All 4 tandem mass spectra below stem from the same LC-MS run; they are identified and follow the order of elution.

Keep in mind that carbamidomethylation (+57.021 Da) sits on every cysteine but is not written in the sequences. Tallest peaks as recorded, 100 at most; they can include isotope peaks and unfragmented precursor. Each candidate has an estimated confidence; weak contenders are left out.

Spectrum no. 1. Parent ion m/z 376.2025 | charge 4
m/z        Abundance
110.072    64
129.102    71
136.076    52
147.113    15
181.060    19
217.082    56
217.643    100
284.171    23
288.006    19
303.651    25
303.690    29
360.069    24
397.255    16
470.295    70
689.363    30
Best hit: KLLDVDEYELHK (good)
Modifications: none
Molecular formula: C68H108N16O22
Calculated mass: 1500.7824 Da
Backbone bonds with an ion: 5 of 11
Organism: Streptococcus mutans
Fragment ions: 147.113 [y1], 284.171 [y2], 397.255 [y3], 689.363 [y5], 470.295 [b4], 129.102 [y1-18], 110.072 [imm. H], 136.076 [imm. Y]

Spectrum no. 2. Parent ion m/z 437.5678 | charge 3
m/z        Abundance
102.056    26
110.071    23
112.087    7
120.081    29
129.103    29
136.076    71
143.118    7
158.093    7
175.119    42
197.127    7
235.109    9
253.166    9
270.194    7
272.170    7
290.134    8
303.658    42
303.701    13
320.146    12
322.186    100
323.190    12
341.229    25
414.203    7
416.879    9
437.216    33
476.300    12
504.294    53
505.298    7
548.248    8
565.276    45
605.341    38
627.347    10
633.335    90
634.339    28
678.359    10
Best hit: RLAYEIQDFR (firm)
Modifications: none
Molecular formula: C59H91N17O17
Calculated mass: 1309.6779 Da
Backbone bonds with an ion: 7 of 9
Organism: Streptococcus mutans
Fragment ions: 175.119 [y1], 322.186 [y2], 565.276 [y4], 678.359 [y5], 270.194 [b2], 341.229 [b3], 504.294 [b4], 633.335 [b5], 158.093 [y1-17], 548.248 [y4-17], 253.166 [b2-17], 476.300 [a4], 605.341 [a5], 235.109 [int. AY], 102.056 [imm. E], 112.087 [imm. R-17], 120.081 [imm. F], 136.076 [imm. Y], 323.190 [y2 iso1], 505.298 [b4 iso1], 634.339 [b5 iso1]

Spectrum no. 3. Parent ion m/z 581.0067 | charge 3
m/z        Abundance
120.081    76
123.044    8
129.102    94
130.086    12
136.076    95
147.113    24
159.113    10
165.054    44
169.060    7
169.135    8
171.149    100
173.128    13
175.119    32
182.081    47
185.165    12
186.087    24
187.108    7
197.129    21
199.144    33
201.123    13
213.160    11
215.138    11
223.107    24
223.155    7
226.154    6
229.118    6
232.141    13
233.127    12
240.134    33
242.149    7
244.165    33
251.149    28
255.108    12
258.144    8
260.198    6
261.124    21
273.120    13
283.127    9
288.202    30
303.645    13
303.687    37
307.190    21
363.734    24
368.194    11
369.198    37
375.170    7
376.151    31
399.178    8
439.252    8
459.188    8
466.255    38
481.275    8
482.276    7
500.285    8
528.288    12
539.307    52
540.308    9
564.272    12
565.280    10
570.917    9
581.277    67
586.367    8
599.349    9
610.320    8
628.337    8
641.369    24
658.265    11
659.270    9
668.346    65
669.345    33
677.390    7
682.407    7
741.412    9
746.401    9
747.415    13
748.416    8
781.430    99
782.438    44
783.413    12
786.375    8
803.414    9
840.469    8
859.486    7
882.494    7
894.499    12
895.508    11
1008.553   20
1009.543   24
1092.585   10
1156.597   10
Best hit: KRNEILQLLM(+15.99)LEPK (good)
Modifications: oxidation on M10
Molecular formula: C77H137N21O22S
Calculated mass: 1739.9968 Da
Backbone bonds with an ion: 5 of 13
Organism: Streptococcus mutans
Fragment ions: 147.113 [y1], 244.165 [y2], 187.108 [y3(2+)], 528.288 [b4], 641.369 [b5], 129.102 [y1-18], 130.086 [y1-17], 226.154 [y2-18]

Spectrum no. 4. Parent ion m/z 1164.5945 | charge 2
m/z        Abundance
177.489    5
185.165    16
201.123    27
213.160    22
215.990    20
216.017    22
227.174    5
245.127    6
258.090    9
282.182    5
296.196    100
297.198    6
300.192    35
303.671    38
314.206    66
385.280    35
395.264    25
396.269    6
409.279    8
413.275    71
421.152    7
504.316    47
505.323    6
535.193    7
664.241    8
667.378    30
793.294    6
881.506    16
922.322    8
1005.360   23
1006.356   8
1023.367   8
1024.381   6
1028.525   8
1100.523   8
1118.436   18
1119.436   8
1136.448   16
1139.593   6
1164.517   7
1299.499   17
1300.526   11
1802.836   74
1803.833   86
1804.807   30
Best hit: LSIVIPCYNEEETIYPFLK (good)
Modifications: only the fixed ones
Molecular formula: C109H166N22O32S
Calculated mass: 2327.1759 Da
Backbone bonds with an ion: 8 of 18
Fragment ions: 504.316 [y4], 667.378 [y5], 881.506 [y7], 1139.593 [y9], 1802.836 [y14], 201.123 [b2], 314.206 [b3], 413.275 [b4], 296.196 [b3-18], 395.264 [b4-18], 385.280 [a4], 185.165 [int. IV-28], 213.160 [int. IV], 245.127 [int. PF], 258.090 [int. PC], 282.182 [int. SIV-18], 300.192 [int. SIV], 421.152 [int. PCY], 535.193 [int. PCYN], 664.241 [int. PCYNE], 297.198 [b3-18 iso1], 396.269 [b4-18 iso1], 505.323 [y4 iso1], 1803.833 [y14 iso1]

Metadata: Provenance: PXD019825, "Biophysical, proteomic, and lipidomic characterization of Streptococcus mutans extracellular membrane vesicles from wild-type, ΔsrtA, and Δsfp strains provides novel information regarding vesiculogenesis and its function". The sample was prepared from Streptococcus mutans serotype C. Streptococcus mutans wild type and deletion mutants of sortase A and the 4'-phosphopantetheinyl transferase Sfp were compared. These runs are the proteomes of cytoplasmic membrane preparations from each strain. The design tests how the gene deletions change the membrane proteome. The sample: material: cytoplasmic membrane; medium: Terleckyj defined medium; genotype: wild type. Proteins were cut into peptides with trypsin. MS instrument: Q Exactive HF.